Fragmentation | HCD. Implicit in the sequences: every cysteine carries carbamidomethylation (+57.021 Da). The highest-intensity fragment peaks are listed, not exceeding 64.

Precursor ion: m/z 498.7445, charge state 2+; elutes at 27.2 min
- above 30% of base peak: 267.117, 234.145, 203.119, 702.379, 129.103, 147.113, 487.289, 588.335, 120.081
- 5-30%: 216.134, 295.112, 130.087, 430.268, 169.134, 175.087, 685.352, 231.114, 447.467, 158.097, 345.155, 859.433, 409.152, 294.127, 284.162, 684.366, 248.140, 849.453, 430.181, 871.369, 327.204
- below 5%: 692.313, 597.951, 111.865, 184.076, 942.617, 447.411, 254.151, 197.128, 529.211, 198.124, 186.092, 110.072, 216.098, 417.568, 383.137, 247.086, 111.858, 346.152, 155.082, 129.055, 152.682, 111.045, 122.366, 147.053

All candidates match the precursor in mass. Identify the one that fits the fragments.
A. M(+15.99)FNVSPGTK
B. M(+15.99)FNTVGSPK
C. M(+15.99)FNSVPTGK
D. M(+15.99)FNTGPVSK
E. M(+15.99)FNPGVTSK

(D)

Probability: 99%
Peaks accounted for: 120.081 F immonium | 129.103 y1-H2O | 130.087 y1-NH3 | 147.113 y1 | 155.082 internal GP | 169.134 internal PV-CO | 197.128 internal PV | 216.098 internal NT | 216.134 y2-H2O | 231.114 b2-CH4SO | 234.145 y2 | 254.151 internal GPV | 267.117 a2 | 284.162 internal PVS | 295.112 b2 | 345.155 b3-CH4SO | 409.152 b3 | 430.268 y4 | 487.289 y5 | 588.335 y6 | 684.366 y7-H2O | 685.352 y7-NH3 | 702.379 y7 | 849.453 y8